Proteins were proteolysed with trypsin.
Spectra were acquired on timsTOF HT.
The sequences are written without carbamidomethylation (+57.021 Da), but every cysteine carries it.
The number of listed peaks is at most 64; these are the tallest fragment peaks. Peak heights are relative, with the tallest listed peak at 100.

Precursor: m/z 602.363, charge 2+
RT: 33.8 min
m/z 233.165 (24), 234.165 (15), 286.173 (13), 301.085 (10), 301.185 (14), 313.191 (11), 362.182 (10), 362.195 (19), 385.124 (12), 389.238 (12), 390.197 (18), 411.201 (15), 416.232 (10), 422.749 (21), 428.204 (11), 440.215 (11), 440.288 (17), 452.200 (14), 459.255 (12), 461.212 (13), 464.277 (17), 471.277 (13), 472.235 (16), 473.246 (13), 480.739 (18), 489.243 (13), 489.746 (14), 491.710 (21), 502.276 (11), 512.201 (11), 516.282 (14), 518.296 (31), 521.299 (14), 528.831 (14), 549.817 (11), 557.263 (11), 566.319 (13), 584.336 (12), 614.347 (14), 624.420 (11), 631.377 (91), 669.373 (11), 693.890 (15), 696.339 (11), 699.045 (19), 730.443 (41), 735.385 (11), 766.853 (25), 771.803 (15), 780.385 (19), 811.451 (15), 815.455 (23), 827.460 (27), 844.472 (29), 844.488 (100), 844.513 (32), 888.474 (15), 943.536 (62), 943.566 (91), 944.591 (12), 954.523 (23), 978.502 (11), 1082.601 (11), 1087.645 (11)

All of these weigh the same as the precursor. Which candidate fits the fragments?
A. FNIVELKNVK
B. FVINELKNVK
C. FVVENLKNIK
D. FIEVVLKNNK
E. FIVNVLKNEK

E, that is, FIVNVLKNEK.

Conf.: 0.99
Explained peaks:
233.17  a2
390.20  y3
422.75  y7 2+
518.30  y4
528.83  y9 2+
614.35  y5-NH3
631.38  y5
730.44  y6
827.46  y7-NH3
844.49  y7
943.57  y8